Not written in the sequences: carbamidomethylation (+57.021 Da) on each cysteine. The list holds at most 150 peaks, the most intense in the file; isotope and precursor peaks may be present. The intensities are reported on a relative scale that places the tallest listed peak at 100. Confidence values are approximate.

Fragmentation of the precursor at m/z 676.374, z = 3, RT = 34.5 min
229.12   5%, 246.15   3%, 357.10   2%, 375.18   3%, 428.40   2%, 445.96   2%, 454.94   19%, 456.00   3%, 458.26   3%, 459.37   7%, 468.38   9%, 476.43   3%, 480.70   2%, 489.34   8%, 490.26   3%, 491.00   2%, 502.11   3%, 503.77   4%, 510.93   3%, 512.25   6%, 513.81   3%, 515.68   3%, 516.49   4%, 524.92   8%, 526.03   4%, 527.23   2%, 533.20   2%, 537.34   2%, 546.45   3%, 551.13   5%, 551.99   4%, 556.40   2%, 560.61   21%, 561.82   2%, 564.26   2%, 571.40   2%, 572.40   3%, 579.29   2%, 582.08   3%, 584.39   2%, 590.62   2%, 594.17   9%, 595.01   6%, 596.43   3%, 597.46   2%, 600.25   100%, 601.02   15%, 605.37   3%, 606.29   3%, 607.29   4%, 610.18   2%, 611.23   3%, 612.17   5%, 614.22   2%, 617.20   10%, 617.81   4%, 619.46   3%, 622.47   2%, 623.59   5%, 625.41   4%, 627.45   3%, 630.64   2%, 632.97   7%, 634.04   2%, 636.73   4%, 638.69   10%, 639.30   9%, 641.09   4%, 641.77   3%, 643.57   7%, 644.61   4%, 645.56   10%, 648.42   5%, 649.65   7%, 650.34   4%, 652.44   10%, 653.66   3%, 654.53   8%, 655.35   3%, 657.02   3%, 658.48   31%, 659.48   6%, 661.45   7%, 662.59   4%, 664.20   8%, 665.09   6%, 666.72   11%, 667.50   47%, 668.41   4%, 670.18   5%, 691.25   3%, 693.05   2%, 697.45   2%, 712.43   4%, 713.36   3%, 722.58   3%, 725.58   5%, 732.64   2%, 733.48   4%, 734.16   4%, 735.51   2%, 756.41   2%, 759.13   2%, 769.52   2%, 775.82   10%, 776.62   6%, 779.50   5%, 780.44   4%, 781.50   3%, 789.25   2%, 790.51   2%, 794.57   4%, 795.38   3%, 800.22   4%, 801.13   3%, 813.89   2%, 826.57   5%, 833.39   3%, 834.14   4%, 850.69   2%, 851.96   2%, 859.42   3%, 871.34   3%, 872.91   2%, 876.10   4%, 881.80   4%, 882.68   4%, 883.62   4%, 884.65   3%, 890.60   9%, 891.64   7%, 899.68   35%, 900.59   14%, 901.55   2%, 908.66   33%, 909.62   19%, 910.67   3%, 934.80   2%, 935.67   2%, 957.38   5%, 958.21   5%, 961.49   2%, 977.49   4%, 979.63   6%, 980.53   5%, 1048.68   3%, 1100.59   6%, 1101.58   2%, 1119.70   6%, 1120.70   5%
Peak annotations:
y8 908.66
b13^2 658.48
b11^2 560.61
y8^2 454.94
y8 isotope 909.62
y18^3 638.69
y8-H2O 890.60
b9^2 468.38
b10^2 524.92
y9 979.63
b11 1119.70
y4 512.25
y9 isotope 980.53
b11 isotope 1120.70
y6 712.43
y5 625.41
y2 246.15
y3 375.18
b10 1048.68
b6 584.39
Best match: IPTQSGLHTLAPVSIHEAR (0.99)
Chemical formula: C89H147N27O27
Monoisotopic mass: 2026.0960 Da
Intensity explained: 23%
Bonds covered: 10 of 18
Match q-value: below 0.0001
Residues whose order the peaks leave open: P2-G6, L7-T9, P12-V13, A18-R19

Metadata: This sample is of Cutibacterium granulosum DSM 20700 origin. The proteins underwent trypsin digestion. Data were collected with CID fragmentation on Orbitrap Fusion Lumos. Fragment tolerance: 0.5 m/z.